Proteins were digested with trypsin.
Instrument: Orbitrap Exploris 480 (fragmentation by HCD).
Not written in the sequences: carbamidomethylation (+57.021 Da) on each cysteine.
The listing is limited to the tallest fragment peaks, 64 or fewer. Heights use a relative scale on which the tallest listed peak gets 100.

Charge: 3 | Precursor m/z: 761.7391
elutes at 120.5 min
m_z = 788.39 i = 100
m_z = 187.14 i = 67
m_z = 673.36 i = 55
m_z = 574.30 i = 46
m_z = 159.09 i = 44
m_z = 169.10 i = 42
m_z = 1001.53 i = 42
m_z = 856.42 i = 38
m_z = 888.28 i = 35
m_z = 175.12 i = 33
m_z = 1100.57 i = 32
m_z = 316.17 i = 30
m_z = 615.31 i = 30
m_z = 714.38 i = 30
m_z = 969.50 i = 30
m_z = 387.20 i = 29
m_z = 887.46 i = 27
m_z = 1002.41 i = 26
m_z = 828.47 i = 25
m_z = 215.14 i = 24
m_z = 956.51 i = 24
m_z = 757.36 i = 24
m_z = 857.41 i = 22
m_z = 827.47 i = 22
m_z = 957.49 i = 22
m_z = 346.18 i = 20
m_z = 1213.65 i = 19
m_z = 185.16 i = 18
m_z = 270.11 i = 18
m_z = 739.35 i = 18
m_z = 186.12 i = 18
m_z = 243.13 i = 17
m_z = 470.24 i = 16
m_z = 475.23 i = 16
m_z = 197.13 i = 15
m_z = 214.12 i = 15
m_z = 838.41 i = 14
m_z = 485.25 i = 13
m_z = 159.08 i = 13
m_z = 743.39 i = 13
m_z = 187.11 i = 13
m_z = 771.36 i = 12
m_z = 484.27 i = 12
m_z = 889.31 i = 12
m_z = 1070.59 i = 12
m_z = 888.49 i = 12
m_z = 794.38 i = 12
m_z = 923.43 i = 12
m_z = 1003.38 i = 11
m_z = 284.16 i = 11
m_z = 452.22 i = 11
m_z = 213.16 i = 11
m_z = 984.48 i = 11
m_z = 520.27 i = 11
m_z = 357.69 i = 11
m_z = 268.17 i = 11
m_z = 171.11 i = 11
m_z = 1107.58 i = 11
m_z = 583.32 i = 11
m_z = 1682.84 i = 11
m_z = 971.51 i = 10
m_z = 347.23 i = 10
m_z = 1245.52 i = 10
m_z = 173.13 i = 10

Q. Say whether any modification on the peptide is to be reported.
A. The answer is yes: deamidation on N16.

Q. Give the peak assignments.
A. y1 175.12; a2 187.14; b2-H2O 197.13; b2 215.14; internal-PGD 270.11; internal-PAF 316.17; y3 346.18; internal-PAFA 387.20; y4 475.23; y5 574.30; y6 673.36; y7-NH3 771.36; y7 788.39; y8 887.46; y9-NH3 984.48; y10 1100.57; y11 1213.65

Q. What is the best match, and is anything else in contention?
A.
* TIPAFAPGDTVIVNVN[+0.9840]VVEGNR (98%)

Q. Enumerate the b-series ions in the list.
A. b2.

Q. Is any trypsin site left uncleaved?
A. None present.